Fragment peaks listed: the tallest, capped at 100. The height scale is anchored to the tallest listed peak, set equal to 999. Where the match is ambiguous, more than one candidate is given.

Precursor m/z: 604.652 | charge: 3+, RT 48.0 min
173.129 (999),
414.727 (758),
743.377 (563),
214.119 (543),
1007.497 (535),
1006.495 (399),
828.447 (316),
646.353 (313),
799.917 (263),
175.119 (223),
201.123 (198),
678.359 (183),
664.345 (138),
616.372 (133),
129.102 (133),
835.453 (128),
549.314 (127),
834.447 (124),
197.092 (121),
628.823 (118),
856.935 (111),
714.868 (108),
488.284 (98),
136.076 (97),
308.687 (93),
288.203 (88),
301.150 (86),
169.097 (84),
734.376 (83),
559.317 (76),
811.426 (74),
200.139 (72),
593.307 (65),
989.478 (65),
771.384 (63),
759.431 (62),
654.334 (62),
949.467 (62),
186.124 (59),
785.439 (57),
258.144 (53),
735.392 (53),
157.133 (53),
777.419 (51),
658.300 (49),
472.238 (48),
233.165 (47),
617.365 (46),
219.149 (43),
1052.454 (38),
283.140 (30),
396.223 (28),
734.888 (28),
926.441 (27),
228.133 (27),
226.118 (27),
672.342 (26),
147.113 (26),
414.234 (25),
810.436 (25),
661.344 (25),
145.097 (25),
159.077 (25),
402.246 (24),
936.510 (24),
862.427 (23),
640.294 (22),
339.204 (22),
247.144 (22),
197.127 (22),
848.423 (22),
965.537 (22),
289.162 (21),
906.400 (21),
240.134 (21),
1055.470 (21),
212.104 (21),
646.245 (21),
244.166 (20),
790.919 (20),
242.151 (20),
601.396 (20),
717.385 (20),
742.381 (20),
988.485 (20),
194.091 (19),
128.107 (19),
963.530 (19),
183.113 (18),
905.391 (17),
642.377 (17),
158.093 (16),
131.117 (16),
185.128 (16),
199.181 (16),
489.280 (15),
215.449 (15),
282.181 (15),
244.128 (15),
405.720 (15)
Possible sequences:
1) VNIGTAALEDPDWVRR, very high
Modified residues: none
Formula: C79H126N24O25
Monoisotopic mass: 1810.9326 Da
Neutral mass: 1810.934 Da
Peak assignments:
| m/z | ion |
|---|---|
| 157.133 | AL-CO internal |
| 158.093 | y_1-NH3 |
| 159.077 | GT internal |
| 175.119 | y_1 |
| 185.128 | AL internal |
| 186.124 | a_2 |
| 197.092 | b_2-NH3 |
| 200.139 | NI-CO internal |
| 214.119 | b_2 |
| 226.118 | TAA-H2O internal |
| 228.133 | NI internal |
| 244.128 | TAA internal |
| 301.150 | GTAA internal |
| 308.687 | y_4^2 |
| 405.720 | y_6-H2O^2 |
| 414.727 | y_6^2 |
| 472.238 | y_7^2 |
| 593.307 | y_9^2 |
| 616.372 | y_4 |
| 628.823 | y_10^2 |
| 654.334 | PDWVR internal |
| 664.345 | y_11^2 |
| 714.868 | y_12^2 |
| 734.376 | y_13-H2O^2 |
| 743.377 | y_13^2 |
| 790.919 | y_14-H2O^2 |
| 799.917 | y_14^2 |
| 810.436 | y_6-H2O |
| 811.426 | y_6-NH3 |
| 828.447 | y_6 |
| 848.423 | y_15-NH3^2 |
| 856.935 | y_15^2 |
| 926.441 | y_7-NH3 |

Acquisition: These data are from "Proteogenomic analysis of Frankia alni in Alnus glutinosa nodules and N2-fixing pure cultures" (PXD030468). The sample was prepared from Frankia alni. Experimental condition: strain: ACN14a. Protein cleavage by trypsin. The mass spectrometer used for acquisition was Q Exactive HF.